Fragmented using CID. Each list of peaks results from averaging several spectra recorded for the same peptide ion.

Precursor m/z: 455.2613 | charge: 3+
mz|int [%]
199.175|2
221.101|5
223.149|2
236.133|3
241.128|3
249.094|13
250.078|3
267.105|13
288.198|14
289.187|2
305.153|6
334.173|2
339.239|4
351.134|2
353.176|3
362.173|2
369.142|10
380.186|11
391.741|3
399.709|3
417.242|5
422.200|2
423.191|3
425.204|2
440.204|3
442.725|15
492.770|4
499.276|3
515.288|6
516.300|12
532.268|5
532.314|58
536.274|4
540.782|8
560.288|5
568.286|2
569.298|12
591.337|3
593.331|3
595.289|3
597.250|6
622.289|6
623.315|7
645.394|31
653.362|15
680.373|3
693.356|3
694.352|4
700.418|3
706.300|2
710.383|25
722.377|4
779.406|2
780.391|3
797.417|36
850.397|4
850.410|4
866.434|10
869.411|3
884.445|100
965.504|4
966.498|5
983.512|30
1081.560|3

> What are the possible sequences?
#1 ILGPVSSGHVELR - 0.99

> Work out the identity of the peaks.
[(199.175, "a2"), (288.198, "y2"), (369.142, "internal SSGH"), (417.242, "y3"), (423.191, "internal GHVE"), (442.725, "y8²⁺"), (499.276, "y4-NH3"), (516.300, "y4"), (532.268, "y10-NH3²⁺"), (540.782, "y10²⁺"), (560.288, "y11-H2O²⁺"), (569.298, "y11²⁺"), (653.362, "y5"), (693.356, "y6-NH3"), (710.383, "y6"), (779.406, "y7-H2O"), (780.391, "y7-NH3"), (797.417, "y7"), (866.434, "y8-H2O"), (884.445, "y8"), (965.504, "y9-H2O"), (966.498, "y9-NH3"), (983.512, "y9")]

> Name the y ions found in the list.
y2, y3, y4, y5, y6, y7, y8, y9, y10 and y11.